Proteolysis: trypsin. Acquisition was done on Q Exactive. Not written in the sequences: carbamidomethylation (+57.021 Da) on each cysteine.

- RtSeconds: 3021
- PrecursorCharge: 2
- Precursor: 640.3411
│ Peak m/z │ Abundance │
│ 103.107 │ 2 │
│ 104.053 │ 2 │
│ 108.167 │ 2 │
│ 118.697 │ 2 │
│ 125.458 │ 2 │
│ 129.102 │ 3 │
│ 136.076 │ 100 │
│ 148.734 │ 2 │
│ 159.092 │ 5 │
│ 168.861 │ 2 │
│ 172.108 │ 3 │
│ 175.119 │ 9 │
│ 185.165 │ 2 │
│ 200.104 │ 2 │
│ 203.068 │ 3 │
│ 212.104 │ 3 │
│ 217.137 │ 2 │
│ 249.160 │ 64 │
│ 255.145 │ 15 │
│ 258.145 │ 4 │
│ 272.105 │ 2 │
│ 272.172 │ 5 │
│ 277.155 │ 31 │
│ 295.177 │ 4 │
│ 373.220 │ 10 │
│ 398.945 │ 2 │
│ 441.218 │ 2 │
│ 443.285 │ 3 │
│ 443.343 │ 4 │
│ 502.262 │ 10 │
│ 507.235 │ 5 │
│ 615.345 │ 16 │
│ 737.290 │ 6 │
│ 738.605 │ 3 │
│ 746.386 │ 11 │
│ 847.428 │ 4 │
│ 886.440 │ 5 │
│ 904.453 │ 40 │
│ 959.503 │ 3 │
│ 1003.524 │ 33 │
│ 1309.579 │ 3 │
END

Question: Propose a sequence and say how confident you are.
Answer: YLVGTMIETPR
ID confidence: 99%

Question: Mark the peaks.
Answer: 104.053 imm M, 136.076 imm Y, 175.119 y1, 249.160 a2, 255.145 y2-NH3, 258.145 int VGT, 272.172 y2, 277.155 b2, 373.220 y3, 502.262 y4, 615.345 y5, 746.386 y6, 847.428 y7, 886.440 y8-H2O, 904.453 y8, 1003.524 y9

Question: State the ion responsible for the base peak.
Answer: The ion observed at m/z 136.076 is imm Y. It represents the immonium ion of tyrosine.

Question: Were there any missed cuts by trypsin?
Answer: No.